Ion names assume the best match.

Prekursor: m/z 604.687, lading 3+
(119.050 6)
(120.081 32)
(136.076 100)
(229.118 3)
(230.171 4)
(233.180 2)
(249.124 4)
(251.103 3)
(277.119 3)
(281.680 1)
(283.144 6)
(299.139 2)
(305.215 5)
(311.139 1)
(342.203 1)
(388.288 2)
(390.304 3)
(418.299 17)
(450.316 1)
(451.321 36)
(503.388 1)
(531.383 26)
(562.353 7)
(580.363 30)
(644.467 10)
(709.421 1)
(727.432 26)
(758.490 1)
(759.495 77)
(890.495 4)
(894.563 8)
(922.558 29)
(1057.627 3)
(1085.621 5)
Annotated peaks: 451.321 (y1) | 580.363 (y2) | 727.432 (y3) | 890.495 (y4) | 418.299 (b1) | 531.383 (b2) | 644.467 (b3) | 759.495 (b4) | 922.558 (b5) | 1085.621 (b6) | 562.353 (y2-H2O) | 281.680 (y2-H2O(2+)) | 709.421 (y3-H2O) | 390.304 (a1) | 503.388 (a2) | 894.563 (a5) | 1057.627 (a6) | 229.118 (int. ID) | 249.124 (int. FE-CO) | 277.119 (int. FE) | 283.144 (int. YF-CO) | 311.139 (int. YF) | 342.203 (int. LID) | 120.081 (immonium F) | 136.076 (immonium Y) | 305.215 (cleaved tag)
Candidate sequences:
- [+304.2071]-LLIDYYFEK[+304.2071] [firm, 99%]
PTMs: a TMTpro tag on the N-terminus and a TMTpro tag on K9 | Molecular formula: C76[13C]14H136N12[15N]4O22 | Calculated mass: 1811.0366 Da | Matched intensity: 95% | Bonds covered: 8 of 8 | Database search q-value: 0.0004 | Source protein: Copine-3 (LOC103058767, A0A9F2Q4K8) | Neutral mass: 1811.039 Da | Order not shown by the fragments: none

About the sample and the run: Material from Python bivittatus was analysed. Recorded for this sample: material: heart ventricle tissue; mixed: pooled feeding timepoints (TMT multiplex). Protease used: trypsin. The measurements were made on Q Exactive HF-X. The peak lists were processed by MaxQuant, which moves fragments of known charge to their 1+ m/z.